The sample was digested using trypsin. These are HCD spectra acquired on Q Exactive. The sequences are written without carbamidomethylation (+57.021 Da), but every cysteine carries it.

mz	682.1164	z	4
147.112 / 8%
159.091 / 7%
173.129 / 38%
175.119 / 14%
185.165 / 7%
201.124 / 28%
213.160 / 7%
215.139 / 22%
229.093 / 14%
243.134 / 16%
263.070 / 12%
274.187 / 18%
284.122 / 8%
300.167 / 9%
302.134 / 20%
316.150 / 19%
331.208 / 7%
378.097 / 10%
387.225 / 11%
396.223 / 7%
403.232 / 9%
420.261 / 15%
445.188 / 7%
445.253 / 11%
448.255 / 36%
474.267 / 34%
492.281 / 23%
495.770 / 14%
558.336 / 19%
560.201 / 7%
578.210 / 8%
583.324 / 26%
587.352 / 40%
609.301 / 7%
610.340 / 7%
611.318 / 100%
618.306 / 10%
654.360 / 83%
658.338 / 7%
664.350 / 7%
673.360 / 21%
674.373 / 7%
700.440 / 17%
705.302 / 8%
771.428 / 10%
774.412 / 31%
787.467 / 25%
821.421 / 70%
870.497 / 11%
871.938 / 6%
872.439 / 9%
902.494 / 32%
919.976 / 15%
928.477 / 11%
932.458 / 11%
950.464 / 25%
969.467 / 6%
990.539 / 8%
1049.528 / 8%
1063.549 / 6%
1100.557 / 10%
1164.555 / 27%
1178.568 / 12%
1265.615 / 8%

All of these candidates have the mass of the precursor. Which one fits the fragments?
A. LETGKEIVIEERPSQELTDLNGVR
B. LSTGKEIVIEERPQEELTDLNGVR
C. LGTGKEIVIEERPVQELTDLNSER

LETGKEIVIEERPSQELTDLNGVR, candidate A. How many b and y ions match? 14 for A, 9 for B and 1 for C.

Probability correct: 99%
Identified fragments:
774.412: y7
215.139: a2
673.360: y6
558.336: y5
274.187: y2
243.134: b2
919.976: b16++
175.119: y1
928.477: y16++
445.253: y4
870.497: b8
771.428: b7
872.439: y15++ M+1
331.208: y3
658.338: b6
871.938: y15++
Likely also present: SLDM(+15.99)DSIIAEVR/2 at m/z 682.84, with b2 201.124, b3 316.150, y3 403.232, y4 474.267, b5 578.210, y5 587.352, y6 700.440, y7 787.467, y8 902.494, y9 1049.528, y10 1164.555